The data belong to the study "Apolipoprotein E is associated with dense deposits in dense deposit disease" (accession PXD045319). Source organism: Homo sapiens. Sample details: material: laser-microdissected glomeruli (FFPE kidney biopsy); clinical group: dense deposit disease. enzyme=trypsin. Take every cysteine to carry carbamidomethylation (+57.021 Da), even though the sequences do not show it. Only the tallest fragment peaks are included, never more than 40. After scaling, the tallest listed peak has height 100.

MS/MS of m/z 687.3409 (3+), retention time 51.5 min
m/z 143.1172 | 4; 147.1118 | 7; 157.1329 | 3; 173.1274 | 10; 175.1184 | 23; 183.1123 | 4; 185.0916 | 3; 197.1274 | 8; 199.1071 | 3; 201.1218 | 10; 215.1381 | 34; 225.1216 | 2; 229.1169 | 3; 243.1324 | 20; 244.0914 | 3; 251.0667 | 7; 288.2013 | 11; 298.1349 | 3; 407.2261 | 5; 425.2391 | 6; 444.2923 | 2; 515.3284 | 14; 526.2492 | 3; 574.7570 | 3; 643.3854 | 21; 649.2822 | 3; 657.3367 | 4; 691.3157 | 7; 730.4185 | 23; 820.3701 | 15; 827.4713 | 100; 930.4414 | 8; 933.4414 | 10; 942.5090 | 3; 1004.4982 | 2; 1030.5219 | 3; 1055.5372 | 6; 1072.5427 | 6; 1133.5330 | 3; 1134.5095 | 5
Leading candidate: EILSVDCSTNNPSQAK(fo)LR
Estimated confidence: 90%
Molecular formula: C84H142N26O32S; Calculated mass: 2059.0004 Da; Precursor error: +0.2 ppm; Matched intensity: 70%; Backbone bonds with an ion: 9 of 17; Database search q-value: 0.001; Protein match: Clusterin (CLU, P10909); Location: 307-324; Species: Homo sapiens; Measured neutral mass: 2059.001 Da
Identified fragments: 175.1184 (y1); 288.2013 (y2); 444.2923 (y3); 515.3284 (y4); 643.3854 (y5); 730.4185 (y6); 827.4713 (y7); 243.1324 (b2); 657.3367 (b6); 225.1216 (b2-H2O); 425.2391 (b4-H2O); 215.1381 (a2); 173.1274 (internal LS-CO); 183.1123 (internal LS-H2O); 185.0916 (internal PS); 201.1218 (internal LS)